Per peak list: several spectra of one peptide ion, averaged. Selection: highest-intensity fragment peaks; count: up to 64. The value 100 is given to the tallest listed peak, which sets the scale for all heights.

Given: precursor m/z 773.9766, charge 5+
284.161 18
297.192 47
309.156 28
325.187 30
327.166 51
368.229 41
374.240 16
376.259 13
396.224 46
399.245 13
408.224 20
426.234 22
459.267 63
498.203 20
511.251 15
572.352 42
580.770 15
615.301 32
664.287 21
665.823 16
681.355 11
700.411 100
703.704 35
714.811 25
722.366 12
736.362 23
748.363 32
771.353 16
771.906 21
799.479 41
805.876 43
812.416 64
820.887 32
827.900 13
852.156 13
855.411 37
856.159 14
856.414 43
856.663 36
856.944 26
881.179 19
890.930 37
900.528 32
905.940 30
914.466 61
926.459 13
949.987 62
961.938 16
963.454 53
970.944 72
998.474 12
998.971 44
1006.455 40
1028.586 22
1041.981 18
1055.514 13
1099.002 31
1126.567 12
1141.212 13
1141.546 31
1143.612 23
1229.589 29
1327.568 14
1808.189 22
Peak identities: {"459.267": "y4", "572.352": "y5", "700.411": "y6", "799.479": "y7", "900.528": "y8", "1028.586": "y9", "1143.612": "y10"}
Call: T(+79.97)TTVNGGTVHFKGEVVNAAC(+57.02)AVDAGSVDQTVQLGQVR
Estimated confidence: very weak
Competing matches: TTT(+79.97)VNGGTVHFKGEVVNAAC(+57.02)AVDAGSVDQTVQLGQVR, very weak; TT(+79.97)TVNGGTVHFKGEVVNAAC(+57.02)AVDAGSVDQTVQLGQVR, very weak; TTTVNGGT(+79.97)VHFKGEVVNAAC(+57.02)AVDAGSVDQTVQLGQVR, very weak
The doubt is over which residue is modified.

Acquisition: The sample under study is from Escherichia coli. Precursors were fragmented using HCD.